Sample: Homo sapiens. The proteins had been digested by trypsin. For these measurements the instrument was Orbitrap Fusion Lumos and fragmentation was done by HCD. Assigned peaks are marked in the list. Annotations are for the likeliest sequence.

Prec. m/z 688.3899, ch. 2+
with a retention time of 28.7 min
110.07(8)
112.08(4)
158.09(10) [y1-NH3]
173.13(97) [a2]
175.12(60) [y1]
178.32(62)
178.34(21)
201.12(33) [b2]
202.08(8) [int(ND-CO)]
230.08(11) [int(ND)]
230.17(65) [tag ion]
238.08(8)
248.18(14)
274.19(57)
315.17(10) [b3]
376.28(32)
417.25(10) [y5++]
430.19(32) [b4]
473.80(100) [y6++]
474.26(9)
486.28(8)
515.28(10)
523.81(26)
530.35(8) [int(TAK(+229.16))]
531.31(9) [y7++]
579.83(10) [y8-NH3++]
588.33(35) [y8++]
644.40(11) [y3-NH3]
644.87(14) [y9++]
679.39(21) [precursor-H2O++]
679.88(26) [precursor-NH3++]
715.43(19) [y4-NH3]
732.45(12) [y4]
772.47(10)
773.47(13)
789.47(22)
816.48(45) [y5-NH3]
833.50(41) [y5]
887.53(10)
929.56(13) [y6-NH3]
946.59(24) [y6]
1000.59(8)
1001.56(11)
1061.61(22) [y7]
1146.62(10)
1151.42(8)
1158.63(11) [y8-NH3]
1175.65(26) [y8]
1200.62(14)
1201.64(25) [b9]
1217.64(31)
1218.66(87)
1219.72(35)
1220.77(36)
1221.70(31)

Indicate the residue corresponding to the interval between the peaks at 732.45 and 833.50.
The gap amounts to 101.05; the matching residue is threonine (T) at residue mass 101.05.

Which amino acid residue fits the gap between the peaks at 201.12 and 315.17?
It works out to 114.05, which fits asparagine (N) (residue mass 114.04).

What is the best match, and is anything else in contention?
SLNDITAK(+229.16)ER
Estimated probability: 99%

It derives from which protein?
ATP synthase peripheral stalk subunit OSCP, mitochondrial (ATP5PO, P48047), residues 91 to 100.

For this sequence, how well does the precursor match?
We calculate m/z 688.3908, so the error is -1.3 ppm.

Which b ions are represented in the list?
b2, b3, b4 and b9.